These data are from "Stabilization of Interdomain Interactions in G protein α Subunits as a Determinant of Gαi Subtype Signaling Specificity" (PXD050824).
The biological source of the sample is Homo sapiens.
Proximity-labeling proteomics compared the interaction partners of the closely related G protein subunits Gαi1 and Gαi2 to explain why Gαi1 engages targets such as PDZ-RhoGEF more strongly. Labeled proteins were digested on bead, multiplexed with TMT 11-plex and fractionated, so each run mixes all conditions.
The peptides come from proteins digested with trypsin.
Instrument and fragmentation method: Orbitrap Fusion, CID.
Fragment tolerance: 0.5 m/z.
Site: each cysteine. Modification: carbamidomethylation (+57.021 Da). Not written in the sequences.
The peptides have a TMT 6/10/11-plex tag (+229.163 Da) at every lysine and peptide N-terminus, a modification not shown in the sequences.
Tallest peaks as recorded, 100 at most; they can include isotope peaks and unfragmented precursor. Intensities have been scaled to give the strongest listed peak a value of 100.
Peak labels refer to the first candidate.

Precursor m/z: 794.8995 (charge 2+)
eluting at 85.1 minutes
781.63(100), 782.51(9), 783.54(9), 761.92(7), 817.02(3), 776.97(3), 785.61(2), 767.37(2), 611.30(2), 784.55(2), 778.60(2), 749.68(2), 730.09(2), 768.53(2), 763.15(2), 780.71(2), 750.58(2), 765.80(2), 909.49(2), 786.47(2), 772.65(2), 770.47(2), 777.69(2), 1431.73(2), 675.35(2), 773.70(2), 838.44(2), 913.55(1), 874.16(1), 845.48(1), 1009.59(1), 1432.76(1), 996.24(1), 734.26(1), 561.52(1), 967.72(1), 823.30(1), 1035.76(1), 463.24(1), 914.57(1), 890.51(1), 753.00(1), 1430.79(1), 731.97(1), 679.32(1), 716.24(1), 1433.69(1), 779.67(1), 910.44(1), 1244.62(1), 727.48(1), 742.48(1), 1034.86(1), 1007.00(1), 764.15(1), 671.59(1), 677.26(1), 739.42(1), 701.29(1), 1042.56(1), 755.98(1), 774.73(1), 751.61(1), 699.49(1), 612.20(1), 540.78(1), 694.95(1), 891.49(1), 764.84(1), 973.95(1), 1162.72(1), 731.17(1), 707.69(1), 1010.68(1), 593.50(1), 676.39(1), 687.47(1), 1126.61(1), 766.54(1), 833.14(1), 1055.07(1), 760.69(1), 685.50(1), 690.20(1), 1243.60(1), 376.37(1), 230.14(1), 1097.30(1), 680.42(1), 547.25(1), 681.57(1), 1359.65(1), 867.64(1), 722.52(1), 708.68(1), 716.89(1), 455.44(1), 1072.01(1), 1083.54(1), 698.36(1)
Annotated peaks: 785.61: precursor-H2O++
Match: DAMQYASESK via the M+1 peak
Confidence in the match: outside chance, 30%
Runners-up: DAMQ(deam)YASESK [outside chance, 5%]
Either deamidation, or the instrument picked a heavier isotope.